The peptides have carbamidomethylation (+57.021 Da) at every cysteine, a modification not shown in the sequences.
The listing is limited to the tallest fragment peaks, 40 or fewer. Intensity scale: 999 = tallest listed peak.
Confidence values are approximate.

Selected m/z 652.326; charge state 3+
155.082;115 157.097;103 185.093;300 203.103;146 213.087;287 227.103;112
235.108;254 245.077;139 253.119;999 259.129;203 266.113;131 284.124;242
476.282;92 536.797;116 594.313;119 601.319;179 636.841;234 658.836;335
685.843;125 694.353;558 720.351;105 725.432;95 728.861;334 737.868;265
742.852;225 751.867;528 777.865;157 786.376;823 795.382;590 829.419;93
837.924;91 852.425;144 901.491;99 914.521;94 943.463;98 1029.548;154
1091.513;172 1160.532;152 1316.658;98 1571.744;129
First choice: DPAKGRIYQGTEADSIFS - good
Mods: none
Formula: C85H131N23O30
Bonds covered: 10 of 17
From protein: Complement C1q subcomponent subunit A (C1qa, P98086)
Protein positions: 220-237
Protein's organism: Mus musculus
Measured neutral mass: 1953.956 Da
Order not shown by the fragments: D1-P2, K4-Y8, G10-T11, F17-S18
Explained peaks: 253.12 is y_2 | 213.09 is b_2 | 284.12 is b_3 | 901.49 is b_8 | 1029.55 is b_9 | 594.31 is b_11++ | 1316.66 is b_12 | 658.84 is b_12++ | 694.35 is b_13++ | 751.87 is b_14++ | 795.38 is b_15++ | 235.11 is y_2-H2O | 266.11 is b_3-H2O | 685.84 is b_13-NH3++ | 1571.74 is b_15-H2O | 786.38 is b_15-H2O++ | 185.09 is a_2

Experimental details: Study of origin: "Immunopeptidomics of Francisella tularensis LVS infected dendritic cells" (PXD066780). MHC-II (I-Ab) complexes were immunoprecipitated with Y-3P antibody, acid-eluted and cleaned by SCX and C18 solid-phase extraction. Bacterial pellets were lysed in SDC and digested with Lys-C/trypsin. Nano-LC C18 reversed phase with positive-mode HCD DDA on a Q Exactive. The peptides were analyzed without enzymatic digestion. The mass spectrometer was Q Exactive.